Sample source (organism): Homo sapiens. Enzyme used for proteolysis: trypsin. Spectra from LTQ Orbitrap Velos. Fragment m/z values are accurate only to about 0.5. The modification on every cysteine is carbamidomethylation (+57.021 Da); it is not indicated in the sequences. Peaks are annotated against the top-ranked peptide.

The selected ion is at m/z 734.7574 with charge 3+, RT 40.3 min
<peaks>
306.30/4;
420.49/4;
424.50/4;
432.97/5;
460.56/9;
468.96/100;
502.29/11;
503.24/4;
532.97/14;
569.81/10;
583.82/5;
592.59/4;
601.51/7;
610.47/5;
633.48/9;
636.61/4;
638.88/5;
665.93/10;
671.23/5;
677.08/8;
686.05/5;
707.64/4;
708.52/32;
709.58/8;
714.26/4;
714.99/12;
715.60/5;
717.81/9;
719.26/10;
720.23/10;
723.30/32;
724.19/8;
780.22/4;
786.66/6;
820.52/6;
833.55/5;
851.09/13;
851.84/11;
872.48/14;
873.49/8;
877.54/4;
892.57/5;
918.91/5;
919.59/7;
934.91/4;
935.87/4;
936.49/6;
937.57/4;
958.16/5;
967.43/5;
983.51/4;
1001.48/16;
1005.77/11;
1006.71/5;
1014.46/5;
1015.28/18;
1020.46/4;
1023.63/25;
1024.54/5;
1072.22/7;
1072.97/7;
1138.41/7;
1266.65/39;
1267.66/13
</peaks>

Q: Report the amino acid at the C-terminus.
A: R = arginine.

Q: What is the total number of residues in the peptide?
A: Length: 20 residues.

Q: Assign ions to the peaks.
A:
306.30: b6++
468.96: b9++
502.29: y4+
503.24: y4+ isotope
532.97: b10++
569.81: y10++
665.93: b12++
708.52: b7+
709.58: b7+ isotope
851.09: b16++
872.48: y8+
873.49: y8+ isotope
936.49: b9+
937.57: b9+ isotope
958.16: b18++
983.51: y9-H2O+
1001.48: y9+
1005.77: b19-H2O++
1023.63: y19++
1266.65: y11+
1267.66: y11+ isotope

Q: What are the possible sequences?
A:
  RAAVGRPLDKHEGALETLLR	near certain

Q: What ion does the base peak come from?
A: The m/z 468.96 peak is b9++, meaning the first 9 residues (RAAVGRPLD), charge 2+.

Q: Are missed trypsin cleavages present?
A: Cleavage was missed after R1 and K10, for a total of 2.

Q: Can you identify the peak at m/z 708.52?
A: What appears at m/z 708.52 is b7+, namely the first 7 residues (RAAVGRP), charge 1+.